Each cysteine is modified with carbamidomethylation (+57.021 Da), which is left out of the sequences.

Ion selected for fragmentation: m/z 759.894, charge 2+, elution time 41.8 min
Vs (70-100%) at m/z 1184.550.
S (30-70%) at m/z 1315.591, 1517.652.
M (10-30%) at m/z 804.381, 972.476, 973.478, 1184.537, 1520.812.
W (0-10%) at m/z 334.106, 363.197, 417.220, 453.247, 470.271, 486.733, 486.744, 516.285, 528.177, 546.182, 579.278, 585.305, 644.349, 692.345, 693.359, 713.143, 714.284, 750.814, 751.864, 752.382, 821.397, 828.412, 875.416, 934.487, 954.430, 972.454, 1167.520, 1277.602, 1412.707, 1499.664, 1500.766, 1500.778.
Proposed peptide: KLNNDIELTN(deam)STR
Posterior probability: 85%
Mods: deamidation on N10; Formula: C62H107N19O25; Theoretical neutral mass: 1517.7686 Da; Intensity explained: 12%; Bond coverage: 7 of 12; Measured neutral mass: 1517.773 Da
Fragment matches: 363.197 y3; 453.247 b4-NH3; 470.271 b4; 579.278 y5; 585.305 b5; 692.345 y6; 804.381 y7-NH3; 821.397 y7; 934.487 y8; 1277.602 y11

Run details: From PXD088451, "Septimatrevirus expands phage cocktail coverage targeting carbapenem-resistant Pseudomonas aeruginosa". The protease used was trypsin. The spectra were recorded on timsTOF HT.